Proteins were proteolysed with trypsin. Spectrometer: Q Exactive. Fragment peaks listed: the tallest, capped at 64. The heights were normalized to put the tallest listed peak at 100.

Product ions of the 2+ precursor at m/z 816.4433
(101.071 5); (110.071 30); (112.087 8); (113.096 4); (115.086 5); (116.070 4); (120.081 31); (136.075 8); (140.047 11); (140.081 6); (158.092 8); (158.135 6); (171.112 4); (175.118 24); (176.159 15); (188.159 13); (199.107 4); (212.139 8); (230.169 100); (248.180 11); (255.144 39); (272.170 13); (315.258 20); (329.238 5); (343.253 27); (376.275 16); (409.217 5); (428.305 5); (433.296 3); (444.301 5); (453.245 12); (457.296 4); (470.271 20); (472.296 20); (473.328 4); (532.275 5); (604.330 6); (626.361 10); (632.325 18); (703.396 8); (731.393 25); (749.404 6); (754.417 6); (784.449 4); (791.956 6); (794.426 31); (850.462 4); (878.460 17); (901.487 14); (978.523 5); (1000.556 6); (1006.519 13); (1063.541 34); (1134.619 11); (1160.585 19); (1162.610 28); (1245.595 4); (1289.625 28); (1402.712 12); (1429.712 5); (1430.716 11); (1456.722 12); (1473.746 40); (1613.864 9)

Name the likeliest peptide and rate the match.
[TMT6plex]-LEC[Carbamidomethyl]VFQGVPTPR
Posterior probability: 0.99

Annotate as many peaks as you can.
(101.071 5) Q immonium; (110.071 30) unassigned; (112.087 8) R-NH3 immonium; (113.096 4) unassigned; (115.086 5) unassigned; (116.070 4) unassigned; (120.081 31) F immonium; (136.075 8) unassigned; (140.047 11) unassigned; (140.081 6) unassigned; (158.092 8) y1-NH3; (158.135 6) unassigned; (171.112 4) internal-PT-CO; (175.118 24) y1; (176.159 15) unassigned; (188.159 13) unassigned; (199.107 4) internal-PT; (212.139 8) unassigned; (230.169 100) intact tag; (248.180 11) unassigned; (255.144 39) y2-NH3; (272.170 13) y2; (315.258 20) a1; (329.238 5) unassigned; (343.253 27) b1; (376.275 16) unassigned; (409.217 5) unassigned; (428.305 5) unassigned; (433.296 3) unassigned; (444.301 5) a2; (453.245 12) y4-NH3; (457.296 4) unassigned; (470.271 20) y4; (472.296 20) b2; (473.328 4) unassigned; (532.275 5) unassigned; (604.330 6) a3; (626.361 10) y6; (632.325 18) b3; (703.396 8) a4; (731.393 25) b4; (749.404 6) unassigned; (754.417 6) y7; (784.449 4) unassigned; (791.956 6) unassigned; (794.426 31) unassigned; (850.462 4) a5; (878.460 17) b5; (901.487 14) y8; (978.523 5) a6; (1000.556 6) y9; (1006.519 13) b6; (1063.541 34) b7; (1134.619 11) a8; (1160.585 19) y10; (1162.610 28) b8; (1245.595 4) unassigned; (1289.625 28) y11; (1402.712 12) unassigned; (1429.712 5) unassigned; (1430.716 11) unassigned; (1456.722 12) unassigned; (1473.746 40) unassigned; (1613.864 9) unassigned

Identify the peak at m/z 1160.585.
At m/z 1160.585 the ion is y10, which denotes the last 10 residues (CVFQGVPTPR), charge 1+.

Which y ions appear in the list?
y1, y2, y4, y6, y7, y8, y9, y10 and y11.